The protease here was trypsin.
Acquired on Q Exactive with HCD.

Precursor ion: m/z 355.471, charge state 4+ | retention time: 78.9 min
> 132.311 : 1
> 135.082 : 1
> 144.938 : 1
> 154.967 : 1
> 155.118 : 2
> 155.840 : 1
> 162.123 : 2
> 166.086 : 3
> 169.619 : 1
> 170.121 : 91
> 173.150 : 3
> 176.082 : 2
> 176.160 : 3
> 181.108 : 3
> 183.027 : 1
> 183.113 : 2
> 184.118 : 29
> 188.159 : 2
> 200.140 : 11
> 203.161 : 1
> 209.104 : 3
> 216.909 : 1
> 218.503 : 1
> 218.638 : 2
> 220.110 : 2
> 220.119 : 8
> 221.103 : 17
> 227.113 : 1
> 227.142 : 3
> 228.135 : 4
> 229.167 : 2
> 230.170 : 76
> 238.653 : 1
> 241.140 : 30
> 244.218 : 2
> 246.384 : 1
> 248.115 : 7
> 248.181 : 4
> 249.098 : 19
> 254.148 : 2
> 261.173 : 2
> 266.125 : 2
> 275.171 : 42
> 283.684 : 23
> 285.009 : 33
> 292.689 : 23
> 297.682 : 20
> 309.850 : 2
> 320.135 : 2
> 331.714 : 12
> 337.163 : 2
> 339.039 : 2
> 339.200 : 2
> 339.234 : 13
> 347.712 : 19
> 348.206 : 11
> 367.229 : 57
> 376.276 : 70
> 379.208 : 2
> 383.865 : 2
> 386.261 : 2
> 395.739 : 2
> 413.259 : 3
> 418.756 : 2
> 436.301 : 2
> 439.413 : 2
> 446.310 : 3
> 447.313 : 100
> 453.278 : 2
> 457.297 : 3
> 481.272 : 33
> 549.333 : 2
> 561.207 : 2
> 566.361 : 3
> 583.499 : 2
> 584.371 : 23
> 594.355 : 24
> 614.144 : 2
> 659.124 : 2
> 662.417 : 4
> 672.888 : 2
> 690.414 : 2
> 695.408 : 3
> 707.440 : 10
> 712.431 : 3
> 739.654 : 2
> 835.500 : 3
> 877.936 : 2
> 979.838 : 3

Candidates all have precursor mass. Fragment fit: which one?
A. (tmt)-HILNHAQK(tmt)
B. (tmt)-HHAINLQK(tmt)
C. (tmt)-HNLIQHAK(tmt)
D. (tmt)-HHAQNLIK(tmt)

It is C, (tmt)-HNLIQHAK(tmt). Matched b and y ion counts: 5 for A, 3 for B, 14 for C and 3 for D.

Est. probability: 99%
Ion assignments: {"y2": 447.313, "whole tag": 230.170, "y1": 376.276, "b1": 367.229, "b2": 481.272, "b2^2": 241.140, "b1^2": 184.118, "b3": 594.355, "y3": 584.371, "y3^2": 292.689, "b3^2": 297.682, "a1": 339.234, "y4-17^2": 348.206, "int NL-28": 200.140, "b4": 707.440, "int NL": 228.135, "int HA": 209.104, "y4-17": 695.408, "b5": 835.500, "y5^2": 413.259, "a3": 566.361, "y4": 712.431, "int HA-28": 181.108, "a2": 453.278, "b4-17": 690.414, "int QHA": 337.163, "int QH": 266.125, "int IQH": 379.208}